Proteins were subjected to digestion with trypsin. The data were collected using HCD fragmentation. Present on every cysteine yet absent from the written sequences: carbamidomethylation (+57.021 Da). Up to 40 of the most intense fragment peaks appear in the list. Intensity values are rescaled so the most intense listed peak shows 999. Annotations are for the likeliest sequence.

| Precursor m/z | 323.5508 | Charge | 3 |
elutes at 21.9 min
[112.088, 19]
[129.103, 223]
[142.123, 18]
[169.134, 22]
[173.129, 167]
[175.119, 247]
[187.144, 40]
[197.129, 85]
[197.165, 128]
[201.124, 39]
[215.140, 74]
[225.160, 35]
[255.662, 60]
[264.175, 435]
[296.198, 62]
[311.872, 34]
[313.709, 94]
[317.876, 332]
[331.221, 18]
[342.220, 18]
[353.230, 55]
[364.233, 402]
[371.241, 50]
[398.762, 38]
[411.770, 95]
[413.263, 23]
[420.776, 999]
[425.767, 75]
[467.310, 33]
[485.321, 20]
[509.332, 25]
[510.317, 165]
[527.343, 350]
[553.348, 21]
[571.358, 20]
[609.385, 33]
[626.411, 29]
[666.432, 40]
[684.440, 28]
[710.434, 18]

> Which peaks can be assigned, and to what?
175.119 is y1, 331.221 is y2, 527.343 is y4, 264.175 is y4²⁺, 626.411 is y5, 313.709 is y5²⁺, 364.233 is y6²⁺, 420.776 is y7²⁺, 413.263 is y3-NH3, 509.332 is y4-H2O, 510.317 is y4-NH3, 255.662 is y4-NH3²⁺, 609.385 is y5-NH3, 710.434 is y6-NH3, 411.770 is y7-H2O²⁺, 225.160 is b2-NH3, 317.876 is parent-NH3³⁺, 169.134 is internal VP-CO, 173.129 is internal TV-CO, 187.144 is internal LT-CO, 197.129 is internal VP, 201.124 is internal TV, 215.140 is internal LT, 296.198 is internal VPV, 353.230 is internal PVR, 112.088 is imm(R-NH3)

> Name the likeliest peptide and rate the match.
KLTVPVRR
Certainty: secure, 99%

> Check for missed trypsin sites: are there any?
2 missed: after K1 and R7.

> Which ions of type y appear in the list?
y1, y2, y4, y5, y6 and y7.

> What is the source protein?
Chondroitin sulfate synthase 3 (CHSY3, Q70JA7), residues 552 to 559.